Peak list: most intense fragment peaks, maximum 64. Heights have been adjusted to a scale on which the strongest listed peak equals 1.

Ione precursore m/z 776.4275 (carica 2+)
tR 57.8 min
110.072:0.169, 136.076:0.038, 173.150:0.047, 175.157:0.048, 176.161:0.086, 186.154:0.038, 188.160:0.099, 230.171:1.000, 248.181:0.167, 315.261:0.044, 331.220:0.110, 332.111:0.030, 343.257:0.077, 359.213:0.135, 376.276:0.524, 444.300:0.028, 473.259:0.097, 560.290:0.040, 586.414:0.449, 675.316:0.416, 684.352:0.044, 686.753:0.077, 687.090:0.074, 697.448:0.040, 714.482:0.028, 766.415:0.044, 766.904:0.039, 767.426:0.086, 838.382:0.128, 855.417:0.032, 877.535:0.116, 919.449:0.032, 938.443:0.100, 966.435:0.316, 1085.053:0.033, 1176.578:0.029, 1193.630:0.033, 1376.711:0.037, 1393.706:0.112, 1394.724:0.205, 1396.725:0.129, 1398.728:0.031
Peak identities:
- y(1) +K(+229.16), 376.276
- y(3) +PI, 586.414
- y(4) +Q, 714.482
- y(5) +Y, 877.535
- y(8) +NSD, 1193.630
- b(1) +(+229.16)-E, 359.213
- b(2) +N, 473.259
- b(3) +S, 560.290
- b(4) +D, 675.316
- b(5) +Y, 838.382
- b(6) +Q, 966.435
- b(8) +PI, 1176.578
- y(4)-NH3, 697.448
- a(1), 331.220
- a(6), 938.443
- precursor-H2O++, 767.426
- imm. Y, 136.076
- whole tag, 230.171
First choice: (+229.16)-ENSDYQPIK(+229.16) (confidence 99%)
Mods: a TMT 6/10/11-plex tag on the N-terminus and a TMT 6/10/11-plex tag on K9
Intensity explained: 68%
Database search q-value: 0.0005
Protein match: Complement C5 (C5, A0ABI7X0N2)
Protein positions: 1121-1129
Organism: Felis catus
Order taken from the database: P7-I8

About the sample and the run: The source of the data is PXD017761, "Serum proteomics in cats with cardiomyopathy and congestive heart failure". Material from Felis catus was analysed. Protein cleavage by trypsin. Acquisition was done on Q Exactive.